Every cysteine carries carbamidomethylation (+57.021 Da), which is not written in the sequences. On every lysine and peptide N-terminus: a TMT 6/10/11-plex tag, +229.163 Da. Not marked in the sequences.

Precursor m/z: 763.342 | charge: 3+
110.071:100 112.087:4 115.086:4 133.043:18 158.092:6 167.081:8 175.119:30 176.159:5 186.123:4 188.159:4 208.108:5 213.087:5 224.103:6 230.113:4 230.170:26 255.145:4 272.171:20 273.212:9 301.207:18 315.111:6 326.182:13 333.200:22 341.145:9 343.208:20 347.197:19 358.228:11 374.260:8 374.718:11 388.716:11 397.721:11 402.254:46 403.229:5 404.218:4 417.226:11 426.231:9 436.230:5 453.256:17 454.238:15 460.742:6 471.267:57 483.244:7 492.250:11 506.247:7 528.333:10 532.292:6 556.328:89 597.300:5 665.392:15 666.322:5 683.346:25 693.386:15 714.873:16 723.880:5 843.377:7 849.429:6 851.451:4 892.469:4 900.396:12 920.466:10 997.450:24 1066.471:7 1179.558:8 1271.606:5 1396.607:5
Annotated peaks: 175.119 y1 +R, 343.208 y3 +PA, 471.267 y4 +Q, 683.346 y6 +PD, 843.377 y7 +C, 900.396 y8 +G, 997.450 y9 +P, 301.207 b1 +A, 402.254 b2 +T, 556.328 b4 +PG, 693.386 b5 +H, 347.197 b5^2, 397.721 b6^2 +T, 851.451 b7 +G, 426.231 b7^2, 506.247 b8^2 +C, 158.092 y1-NH3, 326.182 y3-NH3, 453.256 y4-H2O, 454.238 y4-NH3, 666.322 y6-NH3, 1066.471 y10-H3PO4, 1179.558 y11-H3PO4, 1396.607 y13-H3PO4, 388.716 b6-H2O^2, 417.226 b7-H2O^2, 597.300 b10-H3PO4^2, 273.212 a1, 374.260 a2, 528.333 a4, 665.392 a5, 213.087 internal PD, 315.111 internal PGC, 341.145 internal PDQ, 110.071 imm(H), 112.087 imm(R-NH3), 133.043 imm(C(cam)), 230.170 intact tag
Top hit: ATPGHTGCLS(ph)PGCPDQPAR
Confidence: 98%
Runners-up: none
Chemical formula: C88[13C]4H148N28[15N]O33PS2
Share of listed intensity explained: 78%
Bonds covered: 14 of 18
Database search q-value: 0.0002
From protein: PIDD1 alternative open reading frame protein (PIDD1, C0HMD6)
Position in protein: 111-129

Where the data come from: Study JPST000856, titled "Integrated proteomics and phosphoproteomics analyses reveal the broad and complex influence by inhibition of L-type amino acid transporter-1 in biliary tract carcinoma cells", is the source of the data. The material is from Homo sapiens. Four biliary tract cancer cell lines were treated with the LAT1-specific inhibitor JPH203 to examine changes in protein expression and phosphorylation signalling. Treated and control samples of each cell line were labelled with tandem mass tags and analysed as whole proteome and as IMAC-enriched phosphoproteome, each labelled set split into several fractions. Sample details: strain: KKU-100; material: biliary tract cancer cells; extract: IMAC phosphopeptide enrichment. Proteins were digested with trypsin. Spectrometer: Q Exactive.